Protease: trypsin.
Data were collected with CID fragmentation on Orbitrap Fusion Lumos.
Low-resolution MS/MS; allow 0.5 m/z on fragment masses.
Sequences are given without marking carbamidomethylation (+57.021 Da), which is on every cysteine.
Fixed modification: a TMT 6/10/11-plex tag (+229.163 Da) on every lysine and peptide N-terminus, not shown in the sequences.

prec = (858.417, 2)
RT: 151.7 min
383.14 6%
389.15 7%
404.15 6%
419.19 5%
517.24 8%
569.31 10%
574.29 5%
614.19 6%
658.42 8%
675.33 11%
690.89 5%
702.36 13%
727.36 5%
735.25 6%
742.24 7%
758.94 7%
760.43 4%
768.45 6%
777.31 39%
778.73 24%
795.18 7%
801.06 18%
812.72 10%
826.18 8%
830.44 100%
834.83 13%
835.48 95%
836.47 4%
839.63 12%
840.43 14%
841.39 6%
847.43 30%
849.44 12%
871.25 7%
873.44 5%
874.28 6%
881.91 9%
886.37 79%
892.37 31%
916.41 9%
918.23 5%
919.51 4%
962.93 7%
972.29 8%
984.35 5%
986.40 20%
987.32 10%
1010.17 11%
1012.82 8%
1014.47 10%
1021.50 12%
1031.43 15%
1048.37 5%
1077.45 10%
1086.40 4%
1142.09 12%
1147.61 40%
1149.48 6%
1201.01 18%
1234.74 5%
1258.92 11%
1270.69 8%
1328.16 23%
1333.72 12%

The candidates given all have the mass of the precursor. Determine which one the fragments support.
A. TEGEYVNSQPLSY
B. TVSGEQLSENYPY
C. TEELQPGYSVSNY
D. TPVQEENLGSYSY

(C)
Matched b and y ions stand at 1 for A, 4 for B, 10 for C and 0 for D.

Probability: 99%
Peak annotations:
b5	830.44
y8	886.37
b8	1147.61
b4	702.36
b10	1333.72
precursor-18(2+)	849.44
y5	569.31
y9	1014.47
y3	383.14
b9	1234.74